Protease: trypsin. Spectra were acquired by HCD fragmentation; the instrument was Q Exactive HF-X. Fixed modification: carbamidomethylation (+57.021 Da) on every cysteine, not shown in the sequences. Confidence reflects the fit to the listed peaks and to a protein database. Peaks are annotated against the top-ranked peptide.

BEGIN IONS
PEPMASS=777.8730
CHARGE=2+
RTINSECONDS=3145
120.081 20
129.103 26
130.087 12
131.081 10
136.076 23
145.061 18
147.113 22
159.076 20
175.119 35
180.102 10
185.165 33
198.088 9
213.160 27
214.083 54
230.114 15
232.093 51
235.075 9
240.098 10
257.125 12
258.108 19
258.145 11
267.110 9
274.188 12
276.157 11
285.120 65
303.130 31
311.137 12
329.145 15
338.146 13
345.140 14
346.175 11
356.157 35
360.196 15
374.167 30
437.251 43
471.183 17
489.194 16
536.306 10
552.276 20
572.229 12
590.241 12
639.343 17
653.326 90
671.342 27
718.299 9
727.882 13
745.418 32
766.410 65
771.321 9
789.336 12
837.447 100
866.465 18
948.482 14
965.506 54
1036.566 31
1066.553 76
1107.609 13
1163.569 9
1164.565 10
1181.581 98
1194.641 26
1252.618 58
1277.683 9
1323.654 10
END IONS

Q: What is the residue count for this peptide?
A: 15 residues in total.

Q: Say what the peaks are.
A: 175.119 = y1 +R, 274.188 = y2 +V, 437.251 = y3 +Y, 552.276 = y4 +D, 653.326 = y5 +T, 766.410 = y6 +I, 837.447 = y7 +A, 965.506 = y8 +Q, 1066.553 = y9 +T, 1181.581 = y10 +D, 1252.618 = y11 +A, 1323.654 = y12 +A, 145.061 = b2 +SG, 232.093 = b3 +S, 303.130 = b4 +A, 374.167 = b5 +A, 489.194 = b6 +D, 590.241 = b7 +T, 718.299 = b8 +Q, 789.336 = b9 +A, 948.482 = y8-NH3, 1163.569 = y10-H2O, 214.083 = b3-H2O, 285.120 = b4-H2O, 356.157 = b5-H2O, 471.183 = b6-H2O, 572.229 = b7-H2O, 771.321 = b9-H2O, 346.175 = a5, 131.081 = internal-SA-CO, 159.076 = internal-SA, 230.114 = internal-TQ, 258.108 = internal-AAD, 345.140 = internal-DTQ, 136.076 = imm(Y), 1164.565 = y10-H2O isotope

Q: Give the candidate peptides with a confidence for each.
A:
* SGSAADTQAITDYVR, probability 99%
Further peaks fit a co-eluting peptide: VLM(ox)SAGLSKDLFEK, charge 2, m/z 777.42; its peaks: 147.113 = y1, 213.160 = b2, 276.157 = y2, 360.196 = b3, 536.306 = y4, 866.465 = y7, 1036.566 = y9, 1107.609 = y10, 1194.641 = y11